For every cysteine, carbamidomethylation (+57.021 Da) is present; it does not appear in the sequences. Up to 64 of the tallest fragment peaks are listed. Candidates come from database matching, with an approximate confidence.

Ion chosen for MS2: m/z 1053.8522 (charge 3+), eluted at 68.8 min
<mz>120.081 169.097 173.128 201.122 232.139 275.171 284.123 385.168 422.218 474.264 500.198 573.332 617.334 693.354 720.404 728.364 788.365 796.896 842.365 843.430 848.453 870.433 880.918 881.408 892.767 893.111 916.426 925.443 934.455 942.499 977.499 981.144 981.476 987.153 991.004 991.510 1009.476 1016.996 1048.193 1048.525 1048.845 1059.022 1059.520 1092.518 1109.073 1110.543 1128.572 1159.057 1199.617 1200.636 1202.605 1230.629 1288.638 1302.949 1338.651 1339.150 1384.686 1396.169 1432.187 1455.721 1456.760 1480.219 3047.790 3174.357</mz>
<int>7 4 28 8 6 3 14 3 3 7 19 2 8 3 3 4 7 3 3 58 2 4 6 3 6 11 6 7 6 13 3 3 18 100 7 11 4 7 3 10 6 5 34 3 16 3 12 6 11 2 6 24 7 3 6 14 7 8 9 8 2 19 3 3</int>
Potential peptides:
1. SLPADTDGWVHLQFHAGQAWVPEKQEGR	99%
Formula: C142H207N41O42
Bond coverage: 18 of 27
Observed mass: 3158.535 Da
Assigned peaks: 120.081 F immonium | 169.097 int(PA) | 173.128 a2 | 201.122 b2 | 232.139 y2 | 284.123 int(PAD) | 385.168 int(PADT) | 422.218 y7++ | 500.198 int(PADTD) | 617.334 y5 | 728.364 y13++ | 796.896 y14++ | 843.430 y7 | 870.433 y15++ | 925.443 y16-H2O++ | 934.455 y16++ | 942.499 y8 | 991.004 y17++ | 991.510 y17++ isotope | 1059.520 y18++ | 1109.073 y19++ | 1128.572 y9 | 1159.057 b21++ | 1199.617 y10 | 1230.629 y21++ | 1338.651 y23++ | 1339.150 y23++ isotope | 1384.686 y12 | 1396.169 y24++ | 1455.721 y13 | 1480.219 y26++

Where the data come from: Sample source (organism): Homo sapiens. Protease: trypsin. Precursor fragmentation: HCD.